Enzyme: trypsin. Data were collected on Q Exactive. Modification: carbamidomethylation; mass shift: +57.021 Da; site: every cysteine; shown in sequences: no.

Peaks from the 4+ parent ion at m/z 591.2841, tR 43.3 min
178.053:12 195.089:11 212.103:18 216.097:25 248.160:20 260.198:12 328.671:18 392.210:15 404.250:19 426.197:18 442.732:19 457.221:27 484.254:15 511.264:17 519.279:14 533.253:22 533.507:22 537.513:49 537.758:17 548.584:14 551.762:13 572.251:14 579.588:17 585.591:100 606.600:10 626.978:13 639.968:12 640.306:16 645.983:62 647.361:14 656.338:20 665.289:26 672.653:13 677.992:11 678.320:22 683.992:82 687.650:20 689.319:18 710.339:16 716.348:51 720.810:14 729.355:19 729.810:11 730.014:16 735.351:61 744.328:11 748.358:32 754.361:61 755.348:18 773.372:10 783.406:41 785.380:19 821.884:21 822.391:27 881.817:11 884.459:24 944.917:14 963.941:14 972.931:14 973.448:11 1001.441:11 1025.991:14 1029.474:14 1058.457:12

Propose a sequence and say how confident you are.
* TGGPNGSIRNEEEHTHGANSGLK (99%)

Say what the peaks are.
212.103  int. GGP
216.097  b3
260.198  y2
392.210  y8++
404.250  y4
442.732  y9++
511.264  y10++
533.253  b11-H2O++
537.513  y20++++
626.978  y17+++
640.306  y12++
645.983  y18+++
683.992  y19+++
716.348  y20+++
735.351  y21+++
754.361  y22+++
783.406  y8
884.459  y9